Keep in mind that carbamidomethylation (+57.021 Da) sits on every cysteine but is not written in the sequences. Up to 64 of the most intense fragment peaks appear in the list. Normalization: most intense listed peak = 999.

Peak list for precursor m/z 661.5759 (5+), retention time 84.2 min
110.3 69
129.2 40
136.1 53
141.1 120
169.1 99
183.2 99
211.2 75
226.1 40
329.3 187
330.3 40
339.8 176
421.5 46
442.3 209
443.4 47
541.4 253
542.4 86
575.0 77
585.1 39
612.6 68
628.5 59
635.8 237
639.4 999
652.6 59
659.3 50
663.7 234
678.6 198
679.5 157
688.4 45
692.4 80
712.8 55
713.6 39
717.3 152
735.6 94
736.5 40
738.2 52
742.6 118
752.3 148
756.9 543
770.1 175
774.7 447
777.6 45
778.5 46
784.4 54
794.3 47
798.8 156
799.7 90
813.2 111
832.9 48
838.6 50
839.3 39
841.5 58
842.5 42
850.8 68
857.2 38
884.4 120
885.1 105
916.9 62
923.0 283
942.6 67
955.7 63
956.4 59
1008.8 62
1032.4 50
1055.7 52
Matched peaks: 329.3 [y3], 442.3 [y4], 541.4 [y5], 678.6 [y6], 339.8 [y6 2+], 841.5 [y7], 942.6 [y8], 1055.7 [y9], 585.1 [y10 2+], 628.5 [y11 2+], 735.6 [y13 2+], 857.2 [y15 2+], 813.2 [y21 3+], 884.4 [y23 3+], 923.0 [y24 3+], 211.2 [b2], 183.2 [a2], 110.3 [imm H], 136.1 [imm Y], 443.4 [y4 isotope], 542.4 [y5 isotope]
Suggested sequence: LPAGTVDTLVRPENKDKLTSILTYHVIPGR, probability 0.99
Mods: none
Elemental formula: C148H247N41O44
Precursor mass error: +2.4 ppm
Bond coverage: 15 of 29
Neutral mass: 3302.843 Da
Stretches of unproven order: L1-P2, A3-V6, T8-L9, V10-K15, D16-K17, L18-T19, P28-R30

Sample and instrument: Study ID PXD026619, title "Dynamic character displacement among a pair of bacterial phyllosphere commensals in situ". Species listed for the study: Rhizobium sp. Leaf68 and Sphingomonas sp. Leaf257. Proteolysis was carried out with trypsin. Fragmentation by HCD; spectra measured on Orbitrap Fusion. MS2 resolution: low (0.5 m/z tolerance).